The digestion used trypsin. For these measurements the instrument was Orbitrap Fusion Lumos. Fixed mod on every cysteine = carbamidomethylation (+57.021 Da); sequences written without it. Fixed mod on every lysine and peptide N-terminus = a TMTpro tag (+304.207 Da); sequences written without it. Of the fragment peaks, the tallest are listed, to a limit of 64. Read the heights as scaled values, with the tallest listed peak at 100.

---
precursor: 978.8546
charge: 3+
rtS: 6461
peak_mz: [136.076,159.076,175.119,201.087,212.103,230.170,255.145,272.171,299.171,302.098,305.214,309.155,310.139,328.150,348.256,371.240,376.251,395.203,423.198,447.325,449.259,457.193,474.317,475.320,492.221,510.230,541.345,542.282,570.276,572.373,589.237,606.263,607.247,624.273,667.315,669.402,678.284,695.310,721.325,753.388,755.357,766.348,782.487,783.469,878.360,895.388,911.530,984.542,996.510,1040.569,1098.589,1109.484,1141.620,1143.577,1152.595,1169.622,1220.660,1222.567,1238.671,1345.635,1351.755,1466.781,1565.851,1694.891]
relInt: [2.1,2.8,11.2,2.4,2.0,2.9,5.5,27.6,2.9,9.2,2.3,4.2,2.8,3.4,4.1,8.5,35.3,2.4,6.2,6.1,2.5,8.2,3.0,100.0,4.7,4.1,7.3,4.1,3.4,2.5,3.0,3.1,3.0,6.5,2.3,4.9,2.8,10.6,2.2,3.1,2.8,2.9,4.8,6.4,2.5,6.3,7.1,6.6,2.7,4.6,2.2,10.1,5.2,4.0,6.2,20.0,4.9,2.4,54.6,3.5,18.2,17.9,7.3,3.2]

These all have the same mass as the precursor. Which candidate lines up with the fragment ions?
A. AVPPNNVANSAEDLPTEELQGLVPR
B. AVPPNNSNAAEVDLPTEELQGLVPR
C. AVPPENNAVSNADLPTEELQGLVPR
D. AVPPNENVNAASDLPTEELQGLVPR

B, AVPPNNSNAAEVDLPTEELQGLVPR. How many b and y ions does each candidate match? 16 for A, 21 for B, 15 for C and 16 for D.

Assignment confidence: secure, 99%
Fragment matches: 175.119 y1 | 201.087 AE internal | 212.103 PN internal | 255.145 y2-NH3 | 272.171 y2 | 299.171 LQG internal | 305.214 tag ion | 309.155 PPN internal | 310.139 PTE-H2O internal | 328.150 PTE internal | 348.256 a1 | 371.240 y3 | 376.251 b1 | 423.198 PPNN internal | 447.325 a2 | 457.193 PTEE internal | 475.320 b2 | 510.230 PPNNS internal | 541.345 y5 | 570.276 PTEEL internal | 572.373 b3 | 624.273 PPNNSN internal | 669.402 y6 | 782.487 y7 | 783.469 b5 | 911.530 y8 | 984.542 b7 | 1040.569 y9 | 1098.589 b8 | 1141.620 y10 | 1152.595 b9-NH3 | 1169.622 b9 | 1220.660 y11-H2O | 1238.671 y11 | 1351.755 y12 | 1466.781 y13 | 1565.851 y14 | 1694.891 y15